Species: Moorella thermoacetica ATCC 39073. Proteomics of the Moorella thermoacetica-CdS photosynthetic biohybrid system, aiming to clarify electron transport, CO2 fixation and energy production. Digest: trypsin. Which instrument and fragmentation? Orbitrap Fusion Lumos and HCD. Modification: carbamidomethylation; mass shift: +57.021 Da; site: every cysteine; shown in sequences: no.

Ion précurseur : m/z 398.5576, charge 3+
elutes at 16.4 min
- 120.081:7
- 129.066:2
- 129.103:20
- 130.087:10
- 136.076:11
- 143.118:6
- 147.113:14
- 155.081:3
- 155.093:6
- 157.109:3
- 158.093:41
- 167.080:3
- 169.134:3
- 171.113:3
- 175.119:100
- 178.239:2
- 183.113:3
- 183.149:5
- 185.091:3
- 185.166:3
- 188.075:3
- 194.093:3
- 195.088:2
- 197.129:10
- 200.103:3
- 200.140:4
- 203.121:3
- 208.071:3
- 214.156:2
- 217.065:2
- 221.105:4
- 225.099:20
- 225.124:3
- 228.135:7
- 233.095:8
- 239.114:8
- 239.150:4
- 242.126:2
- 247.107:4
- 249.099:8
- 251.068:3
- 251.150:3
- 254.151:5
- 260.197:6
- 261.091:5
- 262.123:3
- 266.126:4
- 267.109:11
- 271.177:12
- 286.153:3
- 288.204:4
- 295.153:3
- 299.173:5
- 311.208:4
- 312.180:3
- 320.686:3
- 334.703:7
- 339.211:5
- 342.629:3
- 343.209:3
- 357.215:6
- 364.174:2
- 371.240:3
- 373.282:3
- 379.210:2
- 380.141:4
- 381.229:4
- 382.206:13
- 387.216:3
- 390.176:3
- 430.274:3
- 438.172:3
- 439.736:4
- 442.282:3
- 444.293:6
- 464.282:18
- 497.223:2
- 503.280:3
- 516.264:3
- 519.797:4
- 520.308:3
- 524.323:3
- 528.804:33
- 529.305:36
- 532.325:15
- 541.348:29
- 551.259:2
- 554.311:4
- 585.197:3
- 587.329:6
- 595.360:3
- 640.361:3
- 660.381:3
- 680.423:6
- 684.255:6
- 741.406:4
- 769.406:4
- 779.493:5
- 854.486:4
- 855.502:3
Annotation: 175.119 (y1), 288.204 (y2), 444.293 (y4), 541.348 (y5), 271.177 (y5^2), 464.282 (y8^2), 528.804 (y9^2), 267.109 (b2), 497.223 (b4), 157.109 (y1-H2O), 158.093 (y1-NH3), 524.323 (y5-NH3), 680.423 (y6-NH3), 779.493 (y7-NH3), 519.797 (y9-H2O^2), 249.099 (b2-H2O), 380.141 (b3-H2O), 239.114 (a2), 155.081 (int(PG)), 233.095 (int(EM-CO)), 254.151 (int(PGV)), 261.091 (int(EM)), 387.216 (int(MVR)), 516.264 (int(EMVR)), 529.305 (y9^2 isotope)
Leading candidate: HEMVRPGVIR
P(correct): 99%
Molecular formula: C51H88N18O13S; Intensity explained: 50%; Bonds covered: 7 of 9; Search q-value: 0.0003; Order taken from the database: M3-V4, G7-V8